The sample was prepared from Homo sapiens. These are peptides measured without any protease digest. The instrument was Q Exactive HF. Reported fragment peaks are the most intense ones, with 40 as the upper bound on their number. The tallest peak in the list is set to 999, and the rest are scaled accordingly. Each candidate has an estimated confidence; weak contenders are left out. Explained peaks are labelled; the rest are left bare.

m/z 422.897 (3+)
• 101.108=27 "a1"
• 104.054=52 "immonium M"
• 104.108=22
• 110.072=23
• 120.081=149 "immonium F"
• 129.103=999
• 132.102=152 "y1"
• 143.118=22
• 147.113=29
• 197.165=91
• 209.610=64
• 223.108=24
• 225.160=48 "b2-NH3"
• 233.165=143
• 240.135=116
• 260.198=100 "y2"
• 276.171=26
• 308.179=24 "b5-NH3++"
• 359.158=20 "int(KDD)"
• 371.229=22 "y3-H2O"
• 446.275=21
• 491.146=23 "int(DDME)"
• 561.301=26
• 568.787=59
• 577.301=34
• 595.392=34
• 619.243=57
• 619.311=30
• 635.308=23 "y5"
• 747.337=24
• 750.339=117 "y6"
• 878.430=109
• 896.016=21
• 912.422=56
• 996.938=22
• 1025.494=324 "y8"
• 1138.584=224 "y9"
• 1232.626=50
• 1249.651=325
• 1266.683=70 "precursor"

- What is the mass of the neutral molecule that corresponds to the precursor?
  The m/z less the proton mass (1.00728), all multiplied by 3, is 1265.669 Da.

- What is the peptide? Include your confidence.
  KLFKDDMEKL
Probability: 99%

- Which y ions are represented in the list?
  y1, y2, y5, y6, y8 and y9.

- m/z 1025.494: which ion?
  That's y8 at m/z 1025.494, in other words the last 8 residues (FKDDMEKL), charge 1+.

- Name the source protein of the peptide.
  A-kinase anchor protein 9 (AKAP9, Q99996), residues 2252 to 2261.